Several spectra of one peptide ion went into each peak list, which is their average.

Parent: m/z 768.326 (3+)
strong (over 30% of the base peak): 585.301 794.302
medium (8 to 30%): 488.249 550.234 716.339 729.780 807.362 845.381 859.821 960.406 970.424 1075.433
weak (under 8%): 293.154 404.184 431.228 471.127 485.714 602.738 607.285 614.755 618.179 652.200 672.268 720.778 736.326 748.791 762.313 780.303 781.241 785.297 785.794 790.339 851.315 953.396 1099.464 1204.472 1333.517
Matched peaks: 293.15 (y6++), 404.18 (b8++), 431.23 (y4), 485.71 (b9++), 488.25 (y5), 550.23 (b10++), 585.30 (y6), 602.74 (y11++), 607.29 (b6), 614.76 (b11++), 672.27 (b12++), 716.34 (y7), 720.78 (b13-H2O++), 729.78 (b13++), 736.33 (b7), 748.79 (y13++), 762.31 (parent-H2O+++), 785.30 (b14-H2O++), 785.79 (b14-NH3++), 790.34 (b8-NH3), 794.30 (b14++), 807.36 (b8), 845.38 (y8), 851.32 (b15-NH3++), 859.82 (b15++), 953.40 (b9-NH3), 960.41 (y9), 970.42 (b9), 1075.43 (y10), 1099.46 (b10), 1204.47 (y11), 1333.52 (y12)
Best candidate: QAHAAQEAYEEDDEMPGGAQR, 99%
Mods: none
Elemental formula: C93H139N29O38S
Backbone bonds with an ion: 12 of 20
Order not fixed by the main ion series: Q1-Q6, G18-R21

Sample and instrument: Sample species: Zea mays. Dissociation method: CID.